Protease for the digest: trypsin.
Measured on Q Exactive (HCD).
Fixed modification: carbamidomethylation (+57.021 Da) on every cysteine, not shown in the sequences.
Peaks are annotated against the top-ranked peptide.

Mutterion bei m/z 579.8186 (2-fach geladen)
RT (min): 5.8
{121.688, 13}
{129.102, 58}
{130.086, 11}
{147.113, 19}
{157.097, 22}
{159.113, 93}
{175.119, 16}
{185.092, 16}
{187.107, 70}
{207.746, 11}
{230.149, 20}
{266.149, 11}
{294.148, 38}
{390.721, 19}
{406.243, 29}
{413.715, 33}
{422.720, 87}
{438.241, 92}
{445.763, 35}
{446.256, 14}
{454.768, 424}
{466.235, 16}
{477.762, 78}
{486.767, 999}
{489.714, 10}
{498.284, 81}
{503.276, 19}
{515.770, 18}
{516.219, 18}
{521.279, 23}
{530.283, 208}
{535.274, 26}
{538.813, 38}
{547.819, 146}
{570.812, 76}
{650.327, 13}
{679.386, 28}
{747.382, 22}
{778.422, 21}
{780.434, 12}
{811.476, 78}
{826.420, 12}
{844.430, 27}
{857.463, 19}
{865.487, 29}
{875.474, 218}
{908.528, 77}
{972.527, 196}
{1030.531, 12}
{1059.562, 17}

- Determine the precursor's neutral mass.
  Computed: 1157.623 Da. Method: (m/z − 1.00728) × 2.

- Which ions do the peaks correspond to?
  147.11 y1 +K, 294.15 y2 +M(ox), 650.33 y5 +RAE, 778.42 y6 +K, 875.47 y7 +P, 438.24 y7++, 972.53 y8 +P, 486.77 y8++, 1059.56 y9 +S, 530.28 y9++, 187.11 b2 +VS, 865.49 b8, 129.10 y1-H2O, 130.09 y1-NH3, 230.15 y2-CH4SO, 811.48 y7-CH4SO, 857.46 y7-H2O, 406.24 y7-CH4SO++, 908.53 y8-CH4SO, 454.77 y8-CH4SO++, 477.76 y8-H2O++, 498.28 y9-CH4SO++, 521.28 y9-H2O++, 266.15 b3-H2O, 159.11 a2, 547.82 parent-CH4SO++, 570.81 parent-H2O++, 157.10 SP-CO internal, 185.09 SP internal, 679.39 PPKRAE internal

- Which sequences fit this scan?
  VSPPKRAEM(ox)K
Probability: 99%
Not ruled out: -